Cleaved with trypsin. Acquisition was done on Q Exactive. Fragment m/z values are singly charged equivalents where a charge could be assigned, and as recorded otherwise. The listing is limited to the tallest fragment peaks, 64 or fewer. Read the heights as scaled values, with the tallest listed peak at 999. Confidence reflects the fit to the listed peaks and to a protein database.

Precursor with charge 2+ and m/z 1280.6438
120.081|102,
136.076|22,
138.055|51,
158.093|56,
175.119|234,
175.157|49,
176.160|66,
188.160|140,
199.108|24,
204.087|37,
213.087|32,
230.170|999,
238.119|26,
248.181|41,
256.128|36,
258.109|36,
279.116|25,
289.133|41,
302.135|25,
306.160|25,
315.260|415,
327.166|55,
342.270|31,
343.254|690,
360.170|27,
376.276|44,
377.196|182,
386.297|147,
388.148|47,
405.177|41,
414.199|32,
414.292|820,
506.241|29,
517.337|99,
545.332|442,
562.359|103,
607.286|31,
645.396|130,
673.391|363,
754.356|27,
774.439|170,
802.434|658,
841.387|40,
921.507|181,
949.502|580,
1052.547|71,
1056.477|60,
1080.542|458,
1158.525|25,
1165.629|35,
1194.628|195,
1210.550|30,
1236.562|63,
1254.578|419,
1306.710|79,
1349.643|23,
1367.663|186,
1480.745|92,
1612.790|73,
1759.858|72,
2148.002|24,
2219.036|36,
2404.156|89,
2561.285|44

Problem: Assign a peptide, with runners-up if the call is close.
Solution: (tmt)-LAMQEFMILPTGASSFTEAMR
Posterior probability: 99%

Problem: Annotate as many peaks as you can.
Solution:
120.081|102 Imm-F,
136.076|22 unassigned,
138.055|51 unassigned,
158.093|56 y1-NH3,
175.119|234 y1,
175.157|49 unassigned,
176.160|66 unassigned,
188.160|140 unassigned,
199.108|24 internal PT,
204.087|37 unassigned,
213.087|32 unassigned,
230.170|999 tag ion,
238.119|26 internal PTG-H2O,
248.181|41 unassigned,
256.128|36 internal PTG,
258.109|36 internal QE,
279.116|25 internal FM,
289.133|41 y2-NH3,
302.135|25 internal TEA,
306.160|25 y2,
315.260|415 a1,
327.166|55 internal PTGA,
342.270|31 unassigned,
343.254|690 b1,
360.170|27 y3-NH3,
376.276|44 unassigned,
377.196|182 y3,
386.297|147 a2,
388.148|47 unassigned,
405.177|41 internal QEF,
414.199|32 internal PTGAS,
414.292|820 b2,
506.241|29 y4,
517.337|99 a3,
545.332|442 b3,
562.359|103 unassigned,
607.286|31 y5,
645.396|130 a4,
673.391|363 b4,
754.356|27 y6,
774.439|170 a5,
802.434|658 b5,
841.387|40 y7,
921.507|181 a6,
949.502|580 b6,
1052.547|71 a7,
1056.477|60 y10,
1080.542|458 b7,
1158.525|25 unassigned,
1165.629|35 unassigned,
1194.628|195 unassigned,
1210.550|30 unassigned,
1236.562|63 y12-H2O,
1254.578|419 y12,
1306.710|79 b9,
1349.643|23 y13-H2O,
1367.663|186 y13,
1480.745|92 y14,
1612.790|73 unassigned,
1759.858|72 unassigned,
2148.002|24 unassigned,
2219.036|36 unassigned,
2404.156|89 unassigned,
2561.285|44 unassigned

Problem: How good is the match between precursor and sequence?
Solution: The m/z should be 1280.6442 in theory, so the error is -0.3 ppm.